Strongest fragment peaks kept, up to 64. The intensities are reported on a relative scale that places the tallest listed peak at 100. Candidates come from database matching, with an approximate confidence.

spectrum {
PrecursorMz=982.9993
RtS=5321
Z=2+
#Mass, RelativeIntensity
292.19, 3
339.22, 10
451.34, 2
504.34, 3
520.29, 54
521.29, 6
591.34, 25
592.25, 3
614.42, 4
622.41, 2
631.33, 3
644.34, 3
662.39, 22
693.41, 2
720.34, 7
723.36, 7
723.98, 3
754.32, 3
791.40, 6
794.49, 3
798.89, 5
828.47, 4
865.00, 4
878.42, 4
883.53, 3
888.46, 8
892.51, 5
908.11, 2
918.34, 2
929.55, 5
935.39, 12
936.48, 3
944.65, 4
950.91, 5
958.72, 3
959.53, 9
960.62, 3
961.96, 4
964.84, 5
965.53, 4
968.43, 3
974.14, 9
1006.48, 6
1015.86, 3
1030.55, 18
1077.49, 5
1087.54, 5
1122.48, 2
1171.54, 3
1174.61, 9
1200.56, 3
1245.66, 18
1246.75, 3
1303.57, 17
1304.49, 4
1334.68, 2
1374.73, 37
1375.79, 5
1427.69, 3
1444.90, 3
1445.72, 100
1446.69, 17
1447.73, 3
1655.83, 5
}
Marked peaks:
- y2-H2O, 292.19
- b3, 504.34
- y4, 520.29
- y4+i, 521.29
- y5 or b4, 591.34
- b5-H2O, 644.34
- b5, 662.39
- y6, 720.34
- y7, 791.40
- y8, 878.42
- b7, 888.46
- y9-NH3, 918.34
- y9, 935.39
- y9+i, 936.48
- b8, 959.53
- b8+i, 960.62
- prec-H2O^2, 974.14
- y10, 1006.48
- b9, 1030.55
- y11, 1077.49
- b10, 1087.54
- b11, 1174.61
- b12, 1245.66
- b12+i, 1246.75
- y13, 1303.57
- y13+i, 1304.49
- y14 or b13, 1374.73
- b14-H2O, 1427.69
- b14, 1445.72
- b14+i, 1446.69
- b16, 1655.83
Proposed peptide: [TMTpro]-AGASAPEAAGSAEAPLQY (0.99)
Modified residues: a TMTpro tag on the N-terminus
Monoisotopic mass: 1963.9812 Da
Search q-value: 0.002
Protein: Mitochondrial import inner membrane translocase subunit Tim22 (Timm22, Q9JKW1)
Residues: 6-23
Taxon: Rattus norvegicus
Specificity: one end was not made by the enzyme
Stretches of unproven order: A1-A3, S4-A5, P6-E7, E13-A14, P15-L16, Q17-Y18

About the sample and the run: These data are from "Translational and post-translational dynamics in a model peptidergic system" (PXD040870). Taxon: Rattus norvegicus. Recorded for this sample: strain: Sprague Dawley; material: supraoptic nucleus (neuronal cell bodies); group: treatments mixed within TMT plex: control and 48 h water deprivation; fraction: 13. Digestion enzyme: trypsin. The instrument in this experiment was Orbitrap Fusion Lumos; ions were fragmented by CID. Fragment tolerance: 0.5 m/z.